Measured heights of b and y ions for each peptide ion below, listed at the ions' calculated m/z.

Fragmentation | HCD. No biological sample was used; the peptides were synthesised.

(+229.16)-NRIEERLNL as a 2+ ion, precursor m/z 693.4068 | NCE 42
132.102 | 8 <y1> / 246.145 | 28 <y2> / 344.213 | 36 <b1> / 371.724 | 27 <b4^2> / 436.245 | 39 <b5^2>
500.314 | 54 <b2> / 514.296 | 100 <b6^2> / 515.330 | 41 <y4> / 521.804 | 7 <y8^2> / 570.838 | 42 <b7^2>
613.398 | 14 <b3> / 627.859 | 46 <b8^2> / 644.373 | 70 <y5> / 742.441 | 46 <b4> / 773.415 | 32 <y6>
871.484 | 47 <b5> / 886.499 | 28 <y7>

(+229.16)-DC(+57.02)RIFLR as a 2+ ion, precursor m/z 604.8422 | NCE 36
175.119 | 54 <y1> / 345.197 | 28 <b1> / 432.747 | 100 <y6^2> / 435.271 | 3 <y3> / 461.244 | 6 <b5^2>
517.786 | 10 <b6^2> / 548.355 | 9 <y4> / 661.329 | 3 <b3> / 864.487 | 11 <y6> / 921.481 | 5 <b5>

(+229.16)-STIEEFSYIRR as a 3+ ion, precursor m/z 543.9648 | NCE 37
175.119 | 86 <y1> / 304.187 | 6 <y4^2> / 317.202 | 7 <b1> / 331.220 | 8 <y2> / 347.703 | 6 <y5^2>
418.250 | 55 <b2> / 421.238 | 57 <y6^2> / 444.304 | 6 <y3> / 485.759 | 30 <y7^2> / 531.334 | 61 <b3>
550.280 | 5 <y8^2> / 606.822 | 8 <y9^2> / 607.367 | 6 <y4> / 657.346 | 12 <y10^2> / 660.377 | 100 <b4>
694.399 | 17 <y5> / 728.388 | 35 <b10^2> / 789.419 | 92 <b5> / 841.468 | 9 <y6> / 936.488 | 11 <b6>
970.510 | 6 <y7> / 1023.520 | 10 <b7> / 1099.553 | 6 <y8> / 1299.667 | 4 <b9>